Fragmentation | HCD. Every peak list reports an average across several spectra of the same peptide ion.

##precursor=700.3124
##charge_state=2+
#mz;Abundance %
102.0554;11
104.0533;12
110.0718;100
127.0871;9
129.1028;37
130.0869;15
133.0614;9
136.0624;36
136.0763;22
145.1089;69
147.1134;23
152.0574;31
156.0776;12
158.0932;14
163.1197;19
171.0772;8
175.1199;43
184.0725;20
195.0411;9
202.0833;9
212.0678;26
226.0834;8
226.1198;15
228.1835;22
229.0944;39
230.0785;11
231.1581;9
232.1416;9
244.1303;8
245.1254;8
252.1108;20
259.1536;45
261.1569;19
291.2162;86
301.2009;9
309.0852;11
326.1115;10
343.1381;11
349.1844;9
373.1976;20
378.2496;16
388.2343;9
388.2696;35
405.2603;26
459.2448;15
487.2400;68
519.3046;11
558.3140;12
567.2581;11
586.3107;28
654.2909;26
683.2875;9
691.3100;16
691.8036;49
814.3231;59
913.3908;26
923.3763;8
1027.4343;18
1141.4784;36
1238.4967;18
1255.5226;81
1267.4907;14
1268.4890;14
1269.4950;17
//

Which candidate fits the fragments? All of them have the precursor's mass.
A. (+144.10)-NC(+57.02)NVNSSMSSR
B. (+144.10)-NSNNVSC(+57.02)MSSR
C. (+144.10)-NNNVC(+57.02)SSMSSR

C: (+144.10)-NNNVC(+57.02)SSMSSR. Tally of matched b and y ions: 6 for A, 4 for B and 12 for C.

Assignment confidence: confident, 99%
Ions assigned: 104.0533 imm M; 145.1089 cleaved tag; 158.0932 y1-NH3; 175.1199 y1; 231.1581 a1; 245.1254 y2-NH3; 259.1536 b1; 349.1844 y3; 373.1976 b2; 459.2448 a3; 487.2400 b3; 558.3140 a4; 567.2581 y5; 586.3107 b4; 654.2909 y6; 691.3100 p-H2O 2+; 691.8036 p-NH3 2+; 814.3231 y7; 913.3908 y8; 1027.4343 y9; 1141.4784 y10